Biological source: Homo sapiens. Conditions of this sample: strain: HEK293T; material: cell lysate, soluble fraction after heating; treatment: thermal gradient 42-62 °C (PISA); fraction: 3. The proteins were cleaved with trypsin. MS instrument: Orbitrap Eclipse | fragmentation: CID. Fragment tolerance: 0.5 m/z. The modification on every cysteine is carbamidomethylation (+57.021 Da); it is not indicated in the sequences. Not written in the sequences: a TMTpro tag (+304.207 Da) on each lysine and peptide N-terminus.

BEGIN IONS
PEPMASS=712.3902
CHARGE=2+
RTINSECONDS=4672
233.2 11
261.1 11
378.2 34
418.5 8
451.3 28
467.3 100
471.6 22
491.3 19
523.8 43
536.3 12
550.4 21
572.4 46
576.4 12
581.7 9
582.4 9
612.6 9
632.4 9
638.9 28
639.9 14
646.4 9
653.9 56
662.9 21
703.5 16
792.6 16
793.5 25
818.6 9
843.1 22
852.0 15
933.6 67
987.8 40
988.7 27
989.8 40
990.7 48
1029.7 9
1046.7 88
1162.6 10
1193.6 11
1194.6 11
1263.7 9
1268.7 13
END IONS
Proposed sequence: RDIEDIPYV 0.99
PTMs: only the fixed ones
Chemical formula: C58[13C]7H103N13[15N]2O20
Calculated monoisotopic mass: 1422.7679 Da
Precursor error: -1.5 ppm
Bond coverage: 6 of 8
Species: Homo sapiens
Measured neutral mass: 1422.766 Da
Residues whose order the peaks leave open: R1-D2, I3-E4
Assigned peaks: 378.2: y3, 491.3: y4, 576.4: b2, 818.6: b4, 933.6: b5, 467.3: b5^2+, 1046.7: b6, 523.8: b6^2+, 572.4: b7^2+, 653.9: b8^2+, 1029.7: b6-NH3, 703.5: precursor-H2O^2+